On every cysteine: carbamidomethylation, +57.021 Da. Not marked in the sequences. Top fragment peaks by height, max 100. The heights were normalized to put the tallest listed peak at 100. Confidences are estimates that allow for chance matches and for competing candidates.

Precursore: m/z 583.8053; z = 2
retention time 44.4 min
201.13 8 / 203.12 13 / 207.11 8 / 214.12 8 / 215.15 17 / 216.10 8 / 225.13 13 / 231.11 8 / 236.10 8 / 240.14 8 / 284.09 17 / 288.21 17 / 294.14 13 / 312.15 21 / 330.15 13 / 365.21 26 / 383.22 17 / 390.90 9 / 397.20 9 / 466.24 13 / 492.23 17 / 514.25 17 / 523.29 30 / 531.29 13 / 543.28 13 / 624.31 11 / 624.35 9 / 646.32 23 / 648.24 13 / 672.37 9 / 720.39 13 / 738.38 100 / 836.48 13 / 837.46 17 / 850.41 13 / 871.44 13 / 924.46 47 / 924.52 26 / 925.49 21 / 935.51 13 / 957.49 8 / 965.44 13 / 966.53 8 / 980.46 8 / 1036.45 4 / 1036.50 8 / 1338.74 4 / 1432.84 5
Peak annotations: 225.13 b2-H2O, 312.15 b3-H2O, 365.21 y3, 523.29 y5, 543.28 b5, 738.38 y7
Best hit: ELSVNTASFAK
Reliability: 90%
Lower-ranked matches: -
Modified residues: none
Mass error: -1.6 ppm
Matched intensity: 27%
Bonds covered: 4 of 10
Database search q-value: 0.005
Precursor neutral mass: 1165.596 Da

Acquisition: The biological material was derived from Oncorhynchus mykiss. The sample: material: posterior intestinal mucosa; treatment: Yersinia ruckeri biotype 1 (CSF007-82) bath exposure; time: 3 days post exposure; extract: FASP tryptic digest. Enzymatic digestion was performed using trypsin. Instrument of acquisition: TripleTOF 5600.